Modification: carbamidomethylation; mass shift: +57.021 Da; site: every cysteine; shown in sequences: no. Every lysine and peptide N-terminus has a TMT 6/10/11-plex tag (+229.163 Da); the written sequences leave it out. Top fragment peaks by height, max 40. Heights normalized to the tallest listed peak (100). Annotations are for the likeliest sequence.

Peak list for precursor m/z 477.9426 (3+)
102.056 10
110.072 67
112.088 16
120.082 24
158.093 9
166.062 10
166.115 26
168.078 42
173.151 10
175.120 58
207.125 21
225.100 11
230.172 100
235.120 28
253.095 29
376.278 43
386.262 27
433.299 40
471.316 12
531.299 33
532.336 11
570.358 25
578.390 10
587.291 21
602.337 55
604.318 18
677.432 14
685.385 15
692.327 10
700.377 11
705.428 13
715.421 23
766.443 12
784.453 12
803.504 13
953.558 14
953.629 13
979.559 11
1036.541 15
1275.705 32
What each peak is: 102.056 (E immonium) | 112.088 (R-NH3 immonium) | 158.093 (y1-NH3) | 166.115 (y2(2+)) | 175.120 (y1) | 230.172 (tag ion) | 531.299 (b3) | 587.291 (y5-NH3) | 602.337 (b4) | 604.318 (y5) | 700.377 (y6-NH3) | 715.421 (b5)
What it could be: {"TAEALLSGERR": "99%"}
Intensity explained: 39%
Backbone bonds with an ion: 6 of 10
Protein: NADH-quinone oxidoreductase (nuoG, Q0KCS4)
Residues: 461-471
Residues whose order the peaks leave open: T1-E3, S7-E9

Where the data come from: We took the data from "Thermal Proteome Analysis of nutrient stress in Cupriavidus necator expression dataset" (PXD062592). Taxon: Cupriavidus necator H16. Experimental condition: strain: H16; material: cells. enzyme=trypsin. MS/MS acquired on Q Exactive. Peaks come from MaxQuant's processed lists, in which most multiply charged fragments are given as 1+.